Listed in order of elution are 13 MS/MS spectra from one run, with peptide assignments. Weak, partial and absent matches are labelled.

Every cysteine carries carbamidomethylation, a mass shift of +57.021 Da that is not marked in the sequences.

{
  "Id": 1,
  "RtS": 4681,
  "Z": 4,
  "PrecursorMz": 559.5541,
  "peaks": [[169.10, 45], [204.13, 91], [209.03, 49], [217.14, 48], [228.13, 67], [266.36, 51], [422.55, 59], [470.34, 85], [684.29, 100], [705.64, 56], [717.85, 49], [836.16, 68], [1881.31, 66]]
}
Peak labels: none
Top candidate: unidentified

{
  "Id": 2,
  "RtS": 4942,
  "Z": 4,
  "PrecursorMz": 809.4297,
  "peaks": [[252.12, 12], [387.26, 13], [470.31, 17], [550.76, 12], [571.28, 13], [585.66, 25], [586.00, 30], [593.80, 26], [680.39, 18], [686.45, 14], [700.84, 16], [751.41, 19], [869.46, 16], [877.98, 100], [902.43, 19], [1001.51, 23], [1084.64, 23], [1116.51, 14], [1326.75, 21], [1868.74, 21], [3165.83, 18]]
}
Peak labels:
686.45 → y6
751.41 → y13++
877.98 → y16++
585.66 → y16+++
470.31 → b4
902.43 → b8
1001.51 → b9
869.46 → y16-NH3++
586.00 → y16+++ isotope
Top candidate: VRLTN(deam)GMEVTTYIPGVGHNLQEHSIVLVR via the M+1 peak
Match confidence: 60%
Competing matches: n/a

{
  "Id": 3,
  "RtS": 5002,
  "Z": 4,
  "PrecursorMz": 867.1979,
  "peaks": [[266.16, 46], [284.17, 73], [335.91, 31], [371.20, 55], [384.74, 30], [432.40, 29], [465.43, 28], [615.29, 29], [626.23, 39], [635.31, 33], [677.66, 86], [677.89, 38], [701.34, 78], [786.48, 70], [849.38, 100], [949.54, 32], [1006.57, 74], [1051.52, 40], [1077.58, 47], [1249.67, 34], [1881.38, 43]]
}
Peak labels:
786.48 → y8
949.54 → y9
1006.57 → y10
1077.58 → y11
1249.67 → y13
677.66 → b19+++
1051.52 → b20++
701.34 → b20+++
384.74 → y8-H2O++
Top candidate: HGAELIRDGQTVLTHCNAGALATAGYGTALGVIR via the M+2 peak
Match confidence: 60%
Competing matches: n/a

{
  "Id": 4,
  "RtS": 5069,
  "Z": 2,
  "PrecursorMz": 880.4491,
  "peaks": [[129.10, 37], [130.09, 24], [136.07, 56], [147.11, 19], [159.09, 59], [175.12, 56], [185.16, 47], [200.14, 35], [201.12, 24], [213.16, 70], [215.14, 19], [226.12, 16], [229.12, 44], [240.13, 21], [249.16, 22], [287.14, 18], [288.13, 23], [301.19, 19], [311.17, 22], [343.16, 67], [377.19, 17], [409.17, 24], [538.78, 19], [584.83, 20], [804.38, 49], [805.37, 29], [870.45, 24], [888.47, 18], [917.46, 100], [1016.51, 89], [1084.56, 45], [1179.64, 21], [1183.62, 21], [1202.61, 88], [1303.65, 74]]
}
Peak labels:
175.12 → y1
804.38 → y6
917.46 → y7
1016.51 → y8
1202.61 → y9
1303.65 → y10
229.12 → b2
343.16 → b3
201.12 → a2
185.16 → internal VI-CO
213.16 → internal VI
215.14 → internal LT
288.13 → internal TW
159.09 → immonium W
Top candidate: LDNLTWVINCNLQR via the M+1 peak
Match confidence: 99%
Competing matches: n/a
Calculated mass: 1757.8883 Da
From protein: Pyruvate dehydrogenase E1 component (pdhA, A0A0K2GIK6)
Protein's organism: Nitrospira moscoviensis
Order not fixed by the main ion series: L1-D2, N9-Q13

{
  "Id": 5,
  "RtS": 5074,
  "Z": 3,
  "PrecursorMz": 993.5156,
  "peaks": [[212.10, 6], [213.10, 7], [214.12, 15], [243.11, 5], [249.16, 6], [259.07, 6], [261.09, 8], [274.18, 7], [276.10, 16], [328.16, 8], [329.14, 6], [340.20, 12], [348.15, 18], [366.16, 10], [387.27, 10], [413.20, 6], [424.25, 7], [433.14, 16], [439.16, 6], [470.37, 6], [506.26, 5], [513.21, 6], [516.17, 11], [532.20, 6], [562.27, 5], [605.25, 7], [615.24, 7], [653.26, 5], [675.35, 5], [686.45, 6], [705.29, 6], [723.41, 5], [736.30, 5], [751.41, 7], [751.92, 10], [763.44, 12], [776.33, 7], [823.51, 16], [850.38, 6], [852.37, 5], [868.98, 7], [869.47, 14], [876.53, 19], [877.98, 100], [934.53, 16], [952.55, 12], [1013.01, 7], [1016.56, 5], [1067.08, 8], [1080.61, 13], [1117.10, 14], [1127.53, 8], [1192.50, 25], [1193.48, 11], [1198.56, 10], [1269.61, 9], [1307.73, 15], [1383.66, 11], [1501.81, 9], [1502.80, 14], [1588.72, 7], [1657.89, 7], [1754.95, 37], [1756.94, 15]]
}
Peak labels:
274.18 → y2
387.27 → y3
686.45 → y6
823.51 → y7
952.55 → y8
1080.61 → y9
1307.73 → y11
1501.81 → y13
751.41 → y13++
1657.89 → y15
1754.95 → y16
877.98 → y16++
934.53 → y17++
1117.10 → y20++
868.98 → y16-H2O++
869.47 → y16-NH3++
214.12 → internal GVG
261.09 → internal ME
348.15 → internal TTY-H2O
366.16 → internal TTY
433.14 → internal N(deam)GME
562.27 → internal PGVGHN
751.92 → y13++ isotope
1502.80 → y13 isotope
Top candidate: LTN(deam)GMEVTTYIPGVGHNLQEHSIVLVR
Match confidence: 80%
Competing matches: LTNGMEVTTYIPGVGHNLQEHSIVLVR via the M+1 peak (10%)
The 1 Da shift has two readings: isotope or deamidation.
From protein: Small ribosomal subunit protein uS12 (rpsL, A0A0K2G9T8)
Protein's organism: Nitrospira moscoviensis

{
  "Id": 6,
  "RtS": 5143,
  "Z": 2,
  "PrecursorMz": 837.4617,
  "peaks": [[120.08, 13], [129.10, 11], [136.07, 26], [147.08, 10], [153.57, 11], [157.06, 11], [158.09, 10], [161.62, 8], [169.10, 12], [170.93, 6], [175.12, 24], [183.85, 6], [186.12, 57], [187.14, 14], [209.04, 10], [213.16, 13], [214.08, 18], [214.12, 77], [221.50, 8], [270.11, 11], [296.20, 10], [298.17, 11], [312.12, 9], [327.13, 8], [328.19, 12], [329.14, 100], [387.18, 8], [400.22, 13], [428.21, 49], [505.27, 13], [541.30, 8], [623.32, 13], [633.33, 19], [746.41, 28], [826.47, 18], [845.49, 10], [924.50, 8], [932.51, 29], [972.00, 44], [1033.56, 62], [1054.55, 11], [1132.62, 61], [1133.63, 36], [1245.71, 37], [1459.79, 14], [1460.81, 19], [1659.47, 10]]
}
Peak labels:
175.12 → y1
505.27 → y5
633.33 → y6
746.41 → y7
845.49 → y8
932.51 → y9
1033.56 → y10
1132.62 → y11
1245.71 → y12
1459.79 → y14
214.12 → b2
329.14 → b3
428.21 → b4
541.30 → b5
158.09 → y1-NH3
312.12 → b3-NH3
186.12 → a2
400.22 → a4
213.16 → internal VI
328.19 → internal DVI
Top candidate: NVDVIVTSVLQTTAGR via the M+1 peak
Match confidence: 99%
Competing matches: n/a
Calculated mass: 1671.9155 Da
From protein: TRAM domain-containing protein (NITMOv2_3471, A0A0K2GFY0)
Protein's organism: Nitrospira moscoviensis
Order not fixed by the main ion series: N1-V2, T12-G15

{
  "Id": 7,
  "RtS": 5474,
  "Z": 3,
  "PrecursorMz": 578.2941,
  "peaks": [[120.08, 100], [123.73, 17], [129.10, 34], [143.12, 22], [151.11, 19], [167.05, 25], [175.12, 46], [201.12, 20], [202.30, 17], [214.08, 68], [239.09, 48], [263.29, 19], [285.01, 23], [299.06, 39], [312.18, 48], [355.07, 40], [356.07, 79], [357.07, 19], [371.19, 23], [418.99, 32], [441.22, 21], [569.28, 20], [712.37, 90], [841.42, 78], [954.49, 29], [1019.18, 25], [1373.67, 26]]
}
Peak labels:
175.12 → y1
312.18 → y2
441.22 → y3
712.37 → y6
841.42 → y7
954.49 → y8
371.19 → internal ALAD
120.08 → immonium F
Top candidate: FM(ox)ALADLLEGTLEHR via the M+1 peak
Match confidence: 90%
Competing matches: n/a
Calculated mass: 1730.8662 Da
From protein: Polymerase nucleotidyl transferase domain-containing protein (NITMOv2_3208, A0A0K2GG52)
Protein's organism: Nitrospira moscoviensis
Order not fixed by the main ion series: F1-L7, G10-L12

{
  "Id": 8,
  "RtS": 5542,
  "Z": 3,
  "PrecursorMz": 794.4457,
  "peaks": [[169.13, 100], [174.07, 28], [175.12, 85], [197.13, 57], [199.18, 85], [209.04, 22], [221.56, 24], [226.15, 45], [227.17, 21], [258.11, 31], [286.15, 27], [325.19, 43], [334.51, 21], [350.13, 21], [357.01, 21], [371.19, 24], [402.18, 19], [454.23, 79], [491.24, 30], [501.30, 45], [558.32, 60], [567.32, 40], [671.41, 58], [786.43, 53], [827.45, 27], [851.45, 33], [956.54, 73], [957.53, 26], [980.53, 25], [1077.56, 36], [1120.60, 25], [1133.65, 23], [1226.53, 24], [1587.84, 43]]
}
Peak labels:
501.30 → y5
558.32 → y6
671.41 → y7
786.43 → y8
956.54 → y10
1587.84 → y15
1077.56 → y20++
227.17 → b2
980.53 → b18-NH3++
199.18 → a2
325.19 → internal PVQ
371.19 → internal QEI
454.23 → internal PVQE
Top candidate: ILPVQEIPKGWYGLDIGPASVK via the M+1 peak
Match confidence: 90%
Competing matches: n/a
Calculated mass: 2379.3202 Da
From protein: Phosphoglycerate kinase (pgk, A0A0K2G913)
Protein's organism: Nitrospira moscoviensis
Order not fixed by the main ion series: P3-I7, P8-Y12, G13-L14, P18-K22

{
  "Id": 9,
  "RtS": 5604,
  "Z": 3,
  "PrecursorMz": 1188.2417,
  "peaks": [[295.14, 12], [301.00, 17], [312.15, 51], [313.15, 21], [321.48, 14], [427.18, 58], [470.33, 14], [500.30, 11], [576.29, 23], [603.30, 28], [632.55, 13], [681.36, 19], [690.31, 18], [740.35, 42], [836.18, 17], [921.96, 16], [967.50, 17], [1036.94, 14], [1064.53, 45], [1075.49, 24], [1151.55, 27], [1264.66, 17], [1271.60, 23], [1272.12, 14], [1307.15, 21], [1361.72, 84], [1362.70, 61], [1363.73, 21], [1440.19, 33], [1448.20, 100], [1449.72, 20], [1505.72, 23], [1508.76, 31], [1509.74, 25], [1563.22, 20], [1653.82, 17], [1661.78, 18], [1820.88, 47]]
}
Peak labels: none
Top candidate: unknown

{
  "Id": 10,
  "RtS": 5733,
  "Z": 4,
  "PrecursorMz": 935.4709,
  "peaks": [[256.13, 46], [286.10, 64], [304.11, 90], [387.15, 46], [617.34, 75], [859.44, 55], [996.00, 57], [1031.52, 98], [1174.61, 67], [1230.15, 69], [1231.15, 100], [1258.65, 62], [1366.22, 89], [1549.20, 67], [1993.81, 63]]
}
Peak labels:
617.34 → y5
859.44 → y8
1031.52 → y10
1258.65 → y12
1230.15 → y23++
304.11 → b3
286.10 → b3-H2O
387.15 → b4-H2O
Top candidate: TSDTAGDGTTTATVLAQAIYREGAKNITAGANPMEIK via the M+1 peak
Match confidence: 60%
Competing matches: n/a

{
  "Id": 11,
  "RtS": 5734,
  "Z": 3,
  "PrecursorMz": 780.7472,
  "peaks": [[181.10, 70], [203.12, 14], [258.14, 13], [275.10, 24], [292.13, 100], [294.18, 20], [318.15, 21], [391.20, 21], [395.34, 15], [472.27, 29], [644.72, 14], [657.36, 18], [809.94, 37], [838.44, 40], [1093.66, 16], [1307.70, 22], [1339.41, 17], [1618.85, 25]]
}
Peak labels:
472.27 → y4
657.36 → y6
1307.70 → y11
809.94 → y14++
292.13 → b2
391.20 → b3
258.14 → y2-H2O
275.10 → b2-NH3
318.15 → internal VMS
Top candidate: YQVMSIPTILFFKN(deam)GQPVEK
Match confidence: 90%
Competing matches: n/a
Calculated mass: 2339.2235 Da
From protein: Thioredoxin (trxA, A0A0K2GBA9)
Protein's organism: Nitrospira moscoviensis
Order not fixed by the main ion series: Y1-Q2, M4-I6, P7-I9, L10-N14, G15-Q16, P17-K20

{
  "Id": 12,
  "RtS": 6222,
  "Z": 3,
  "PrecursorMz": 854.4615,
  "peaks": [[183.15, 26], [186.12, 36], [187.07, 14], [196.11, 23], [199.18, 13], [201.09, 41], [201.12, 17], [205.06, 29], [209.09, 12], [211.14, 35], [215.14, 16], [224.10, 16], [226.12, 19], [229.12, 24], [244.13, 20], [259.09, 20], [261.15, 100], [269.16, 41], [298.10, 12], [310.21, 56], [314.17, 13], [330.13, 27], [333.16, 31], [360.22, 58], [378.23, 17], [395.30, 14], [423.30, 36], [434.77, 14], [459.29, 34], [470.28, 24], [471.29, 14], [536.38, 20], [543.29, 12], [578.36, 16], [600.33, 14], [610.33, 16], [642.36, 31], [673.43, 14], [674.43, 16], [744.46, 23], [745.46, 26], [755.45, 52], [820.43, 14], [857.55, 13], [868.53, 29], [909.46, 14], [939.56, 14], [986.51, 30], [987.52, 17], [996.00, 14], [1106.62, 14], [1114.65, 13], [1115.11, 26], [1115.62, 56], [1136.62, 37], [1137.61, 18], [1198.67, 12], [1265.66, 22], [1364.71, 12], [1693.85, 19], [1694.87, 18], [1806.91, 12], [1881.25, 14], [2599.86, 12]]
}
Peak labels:
261.15 → y2
360.22 → y3
459.29 → y4
673.43 → y6
744.46 → y7
857.55 → y8
1114.65 → y11
1693.85 → y16
1806.91 → y17
1115.11 → y21++
205.06 → b2
333.16 → b3
543.29 → b5
642.36 → b6
755.45 → b7
378.23 → b7++
868.53 → b8
434.77 → b8++
939.56 → b9
470.28 → b9++
610.33 → b11++
909.46 → b17++
244.13 → y2-NH3
1106.62 → y21-NH3++
1198.67 → y23-H2O++
269.16 → b3-CH4SO
578.36 → b6-CH4SO
986.51 → b19-H2O++
183.15 → internal PL-CO
186.12 → internal GK
187.07 → internal EG
201.09 → internal EA
201.12 → internal EV-CO
211.14 → internal PL
215.14 → internal TL
229.12 → internal EV
310.21 → internal PLV
314.17 → internal EAL
423.30 → internal PLVI
Top candidate: M(ox)GKPLVIIAEEVEGEALATLVVNK with a sodium ion in place of a proton (+21.982 Da); the site is not settled
Match confidence: 90%
Competing matches: n/a
From protein: Chaperonin GroEL (groEL, A0A0K2G9S5)
Protein's organism: Nitrospira moscoviensis

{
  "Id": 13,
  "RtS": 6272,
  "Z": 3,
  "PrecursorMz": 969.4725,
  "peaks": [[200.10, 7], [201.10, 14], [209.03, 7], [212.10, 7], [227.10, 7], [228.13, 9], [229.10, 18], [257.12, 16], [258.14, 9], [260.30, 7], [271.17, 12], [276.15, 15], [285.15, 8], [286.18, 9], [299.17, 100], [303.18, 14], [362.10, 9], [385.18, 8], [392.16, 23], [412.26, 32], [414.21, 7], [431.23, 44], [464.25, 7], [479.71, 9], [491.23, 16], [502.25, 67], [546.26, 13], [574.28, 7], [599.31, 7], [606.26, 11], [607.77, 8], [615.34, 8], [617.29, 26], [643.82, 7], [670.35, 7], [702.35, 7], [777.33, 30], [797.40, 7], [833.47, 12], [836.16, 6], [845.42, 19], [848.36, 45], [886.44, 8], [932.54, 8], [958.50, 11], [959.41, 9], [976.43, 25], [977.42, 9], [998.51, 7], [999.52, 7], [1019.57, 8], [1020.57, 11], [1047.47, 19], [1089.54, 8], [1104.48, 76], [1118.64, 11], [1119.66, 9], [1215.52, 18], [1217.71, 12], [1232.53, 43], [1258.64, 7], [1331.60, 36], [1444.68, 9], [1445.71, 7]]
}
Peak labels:
303.18 → y3
431.23 → y4
546.26 → y5
617.29 → y6
777.33 → y7
848.36 → y8
976.43 → y9
1047.47 → y10
1104.48 → y11
1232.53 → y12
1331.60 → y13
1444.68 → y14
299.17 → b3
412.26 → b4
414.21 → y4-NH3
959.41 → y9-NH3
479.71 → y9-H2O++
1215.52 → y12-NH3
607.77 → y12-H2O++
271.17 → a3
200.10 → internal AQ
228.13 → internal VQ
257.12 → internal QGA
285.15 → internal VQG
385.18 → internal QGAQ
Top candidate: NALLLDDM(ox)IDTAGTIVQGAQACADQGAR via the M+2 peak
Match confidence: 90%
Competing matches: n/a
Calculated mass: 2903.3753 Da
From protein: Ribose-phosphate pyrophosphokinase (prsA, A0A0K2G8Y7)
Protein's organism: Nitrospira moscoviensis
Order not fixed by the main ion series: N1-L3, L5-T14, G26-R28

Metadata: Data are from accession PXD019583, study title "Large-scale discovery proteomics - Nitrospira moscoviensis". The sample was prepared from Nitrospira moscoviensis. Sample details: run type: fraction series; strain: M-1; genome: NZ_CP011801.1; material: cells; medium: NOB mineral salts medium with nitrite; setting: membrane bioreactor, steady state; extract: soluble protein fraction, high pH reversed-phase fractionated; fraction: high pH fraction 7. Digestion enzyme: trypsin. MS instrument: Q Exactive.